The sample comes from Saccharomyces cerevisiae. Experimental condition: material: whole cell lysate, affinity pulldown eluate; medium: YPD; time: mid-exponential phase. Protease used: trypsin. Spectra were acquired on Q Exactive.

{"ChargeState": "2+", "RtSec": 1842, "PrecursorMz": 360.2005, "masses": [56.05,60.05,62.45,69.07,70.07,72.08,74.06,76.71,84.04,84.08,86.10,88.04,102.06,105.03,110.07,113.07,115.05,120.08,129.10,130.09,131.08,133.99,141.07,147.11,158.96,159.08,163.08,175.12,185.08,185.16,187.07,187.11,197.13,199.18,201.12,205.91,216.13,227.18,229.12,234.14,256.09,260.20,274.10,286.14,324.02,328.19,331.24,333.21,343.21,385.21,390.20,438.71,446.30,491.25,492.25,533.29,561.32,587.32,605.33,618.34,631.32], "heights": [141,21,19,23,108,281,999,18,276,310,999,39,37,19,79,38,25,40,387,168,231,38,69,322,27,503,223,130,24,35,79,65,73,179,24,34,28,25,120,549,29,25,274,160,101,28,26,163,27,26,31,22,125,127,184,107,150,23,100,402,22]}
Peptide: TGDLVSK
Posterior probability: 99%
Modified residues: none
Explained intensity: 72%
Backbone bonds with an ion: 6 of 6
Taxon: Saccharomyces cerevisiae
Order not shown by the fragments: none
Explained peaks: 147.11 y1; 234.14 y2; 333.21 y3; 446.30 y4; 561.32 y5; 618.34 y6; 159.08 b2; 274.10 b3; 129.10 y1-H2O; 130.09 y1-NH3; 216.13 y2-H2O; 141.07 b2-H2O; 256.09 b3-H2O; 74.06 a1; 131.08 a2; 187.11 internal VS; 201.12 internal DL-CO; 229.12 internal DL; 286.14 internal GDL; 328.19 internal DLV; 385.21 internal GDLV; 60.05 imm S; 72.08 imm V; 84.08 imm K-NH3; 86.10 imm L/I; 88.04 imm D